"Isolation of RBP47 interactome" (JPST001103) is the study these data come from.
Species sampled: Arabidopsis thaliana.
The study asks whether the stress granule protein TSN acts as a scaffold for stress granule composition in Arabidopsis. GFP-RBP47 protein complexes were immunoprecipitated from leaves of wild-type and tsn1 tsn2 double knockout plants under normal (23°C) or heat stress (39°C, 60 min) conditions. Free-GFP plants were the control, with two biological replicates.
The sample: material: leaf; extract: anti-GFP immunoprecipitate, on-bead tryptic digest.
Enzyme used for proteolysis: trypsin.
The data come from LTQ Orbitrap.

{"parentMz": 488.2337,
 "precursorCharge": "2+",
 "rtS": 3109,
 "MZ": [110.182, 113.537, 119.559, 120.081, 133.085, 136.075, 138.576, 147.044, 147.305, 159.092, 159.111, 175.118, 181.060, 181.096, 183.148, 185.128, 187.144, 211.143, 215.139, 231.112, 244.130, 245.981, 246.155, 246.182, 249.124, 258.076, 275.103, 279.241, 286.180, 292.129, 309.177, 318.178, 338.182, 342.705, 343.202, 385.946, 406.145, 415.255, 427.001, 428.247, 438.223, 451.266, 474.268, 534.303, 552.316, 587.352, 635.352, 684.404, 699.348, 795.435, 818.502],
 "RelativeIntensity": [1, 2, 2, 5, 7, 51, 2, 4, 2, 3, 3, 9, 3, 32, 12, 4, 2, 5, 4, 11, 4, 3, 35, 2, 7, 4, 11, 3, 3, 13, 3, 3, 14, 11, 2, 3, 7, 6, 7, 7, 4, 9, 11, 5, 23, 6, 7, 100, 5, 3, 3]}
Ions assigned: F immonium = 120.081; Y immonium = 136.075; y1 = 175.118; a2 = 249.124; y2 = 338.182; b3-H2O = 406.145; y3 = 451.266; y4-H2O = 534.303; y4 = 552.316; y5-CH4SO = 635.352; y5 = 699.348
Candidate sequences:
- EFM(ox)TIYR (confidence 99%)
PTMs: oxidation on M3
Precursor error: -0.3 ppm
Backbone bonds with an ion: 5 of 6
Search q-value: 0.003
Measured neutral mass: 974.453 Da
Order taken from the database: E1-F2